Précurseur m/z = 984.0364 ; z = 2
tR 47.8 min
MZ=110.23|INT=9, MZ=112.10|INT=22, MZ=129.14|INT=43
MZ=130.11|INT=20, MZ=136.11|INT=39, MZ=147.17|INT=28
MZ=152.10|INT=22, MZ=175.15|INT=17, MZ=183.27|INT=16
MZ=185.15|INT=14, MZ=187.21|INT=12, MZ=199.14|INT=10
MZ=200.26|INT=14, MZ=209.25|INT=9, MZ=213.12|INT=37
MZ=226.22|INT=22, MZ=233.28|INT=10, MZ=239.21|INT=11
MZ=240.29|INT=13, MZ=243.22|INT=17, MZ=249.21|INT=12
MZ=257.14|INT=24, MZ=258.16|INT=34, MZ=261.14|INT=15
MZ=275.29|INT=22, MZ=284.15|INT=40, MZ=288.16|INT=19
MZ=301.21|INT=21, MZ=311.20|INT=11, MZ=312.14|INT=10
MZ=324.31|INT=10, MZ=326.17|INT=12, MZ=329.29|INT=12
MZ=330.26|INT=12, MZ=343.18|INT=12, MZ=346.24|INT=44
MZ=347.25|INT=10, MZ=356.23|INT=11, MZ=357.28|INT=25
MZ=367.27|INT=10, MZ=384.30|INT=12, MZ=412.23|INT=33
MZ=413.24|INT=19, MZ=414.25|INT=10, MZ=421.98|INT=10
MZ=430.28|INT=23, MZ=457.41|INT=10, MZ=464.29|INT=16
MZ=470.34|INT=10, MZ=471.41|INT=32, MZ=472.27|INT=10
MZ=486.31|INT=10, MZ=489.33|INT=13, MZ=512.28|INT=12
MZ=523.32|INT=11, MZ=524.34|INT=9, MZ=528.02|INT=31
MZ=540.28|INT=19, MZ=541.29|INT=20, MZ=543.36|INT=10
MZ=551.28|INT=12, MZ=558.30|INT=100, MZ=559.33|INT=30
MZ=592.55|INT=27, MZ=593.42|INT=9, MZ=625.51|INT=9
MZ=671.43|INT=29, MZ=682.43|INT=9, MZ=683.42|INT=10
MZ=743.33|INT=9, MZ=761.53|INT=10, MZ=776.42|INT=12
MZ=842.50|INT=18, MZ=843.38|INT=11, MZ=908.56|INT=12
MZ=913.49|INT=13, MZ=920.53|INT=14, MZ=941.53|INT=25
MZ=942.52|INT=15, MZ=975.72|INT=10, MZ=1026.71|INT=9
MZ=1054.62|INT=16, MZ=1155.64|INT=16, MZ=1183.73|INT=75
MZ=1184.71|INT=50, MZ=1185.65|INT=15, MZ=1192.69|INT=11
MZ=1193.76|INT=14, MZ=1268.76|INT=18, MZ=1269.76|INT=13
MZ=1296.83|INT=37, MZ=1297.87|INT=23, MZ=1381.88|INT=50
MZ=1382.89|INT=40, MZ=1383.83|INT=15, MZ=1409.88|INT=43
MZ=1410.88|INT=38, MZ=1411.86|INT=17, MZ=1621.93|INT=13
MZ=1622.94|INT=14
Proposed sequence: LC[Carbamidomethyl]RPSEVVLEILPDAQK, very strong
Formula: C86H147N23O27S; Precursor error: +1.3 ppm; Matched intensity: 48%; Bond coverage: 11 of 16; Protein: Arsenate reductase (arsC, P0AB96); Protein's organism: Escherichia coli; Order not shown by the fragments: L1-R3, P4-E6, P13-D14
Peak labels: {"y1 +K": 147.17, "y2 +Q": 275.29, "y3 +A": 346.24, "y5 +PD": 558.30, "y6 +L": 671.43, "y8 +EI": 913.49, "y8(2+)": 457.41, "y9 +L": 1026.71, "b3 +LC[Carbamidomethyl]R": 430.28, "b6 +PSE": 743.33, "b7 +V": 842.50, "b8 +V": 941.53, "b8(2+)": 471.41, "b9 +L": 1054.62, "b9(2+)": 528.02, "b10 +E": 1183.73, "b11 +I": 1296.83, "b12 +L": 1409.88, "b14 +PD": 1621.93, "y1-H2O": 129.14, "y2-NH3": 258.16, "y5-NH3": 541.29, "b3-H2O": 412.23, "a10": 1155.64, "a11": 1268.76, "y2-H2O or b2-NH3": 257.14, "y5 iso1": 559.33, "b7 iso1": 843.38, "b8 iso1": 942.52, "b10 iso1": 1184.71, "b11 iso1": 1297.87, "b12 iso1": 1410.88, "b14 iso1": 1622.94}

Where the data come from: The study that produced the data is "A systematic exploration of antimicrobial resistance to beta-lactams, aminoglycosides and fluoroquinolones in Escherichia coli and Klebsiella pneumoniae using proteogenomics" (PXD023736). The sample under study is from Escherichia coli. The sample: material: cell pellet; medium: Mueller-Hinton II broth; time: overnight culture. Digestion of the proteins employed trypsin. How were the spectra acquired? On Orbitrap Fusion Lumos, using HCD. MS2 resolution: low (0.5 m/z tolerance).